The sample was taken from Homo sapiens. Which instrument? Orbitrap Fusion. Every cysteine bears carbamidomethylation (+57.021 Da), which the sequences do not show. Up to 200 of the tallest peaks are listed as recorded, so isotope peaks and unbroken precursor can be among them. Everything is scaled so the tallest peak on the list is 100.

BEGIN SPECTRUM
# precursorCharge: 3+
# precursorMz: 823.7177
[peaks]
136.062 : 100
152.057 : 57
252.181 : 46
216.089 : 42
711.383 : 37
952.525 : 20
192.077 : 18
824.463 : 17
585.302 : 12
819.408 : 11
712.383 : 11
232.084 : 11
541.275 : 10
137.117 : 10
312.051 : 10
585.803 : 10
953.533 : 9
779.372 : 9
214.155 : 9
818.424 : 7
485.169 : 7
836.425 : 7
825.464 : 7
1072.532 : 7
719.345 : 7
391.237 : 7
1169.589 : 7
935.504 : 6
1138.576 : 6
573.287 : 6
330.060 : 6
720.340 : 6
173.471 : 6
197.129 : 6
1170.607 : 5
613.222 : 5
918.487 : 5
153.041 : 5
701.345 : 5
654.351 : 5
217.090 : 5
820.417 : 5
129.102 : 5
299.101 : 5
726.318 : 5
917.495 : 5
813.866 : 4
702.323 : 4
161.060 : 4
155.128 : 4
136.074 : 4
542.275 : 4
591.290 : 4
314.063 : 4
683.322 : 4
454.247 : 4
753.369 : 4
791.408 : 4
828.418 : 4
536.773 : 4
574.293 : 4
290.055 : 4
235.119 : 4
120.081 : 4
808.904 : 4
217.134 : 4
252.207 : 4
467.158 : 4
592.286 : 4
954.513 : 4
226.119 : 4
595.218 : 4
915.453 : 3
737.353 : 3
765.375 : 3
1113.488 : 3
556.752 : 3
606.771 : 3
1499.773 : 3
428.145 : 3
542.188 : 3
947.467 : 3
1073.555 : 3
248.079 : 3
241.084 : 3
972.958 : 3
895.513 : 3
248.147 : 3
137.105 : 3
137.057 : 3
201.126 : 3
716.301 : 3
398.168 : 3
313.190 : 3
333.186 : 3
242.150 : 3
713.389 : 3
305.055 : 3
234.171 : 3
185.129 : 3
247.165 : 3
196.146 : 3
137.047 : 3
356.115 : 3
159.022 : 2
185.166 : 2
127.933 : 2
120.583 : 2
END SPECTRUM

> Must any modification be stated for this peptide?
Yes. To be listed: a heavy SILAC label on K2, phosphorylation on S11 and a heavy SILAC label on K24.

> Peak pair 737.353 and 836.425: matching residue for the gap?
They sit 99.072 apart, and that matches valine (V) (residue mass 99.068).

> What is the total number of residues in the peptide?
Number of residues: 24.

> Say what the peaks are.
155.128 y1; 252.181 y2; 454.247 y4; 541.275 y5; 654.351 y6; 711.383 y7; 895.513 y9; 952.525 y10; 1138.576 y12; 737.353 b6; 836.425 b7; 935.504 b8; 137.117 y1-18; 234.171 y2-18; 702.323 y14-17^2; 247.165 b2-18; 248.147 b2-17; 591.290 b5-17; 719.345 b6-18; 720.340 b6-17; 818.424 b7-18; 819.408 b7-17; 917.495 b8-18; 918.487 b8-17; 242.150 internal GAI; 313.190 internal VVGG; 542.275 y5 isotope; 712.383 y7 isotope; 713.389 y7 2nd isotope; 820.417 b7-17 isotope; 953.533 y10 isotope

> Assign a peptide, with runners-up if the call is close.
QK(+8)EDVEVVGGS(ph)DGEGAIGLSSDPK(+8)
Assignment confidence: 99%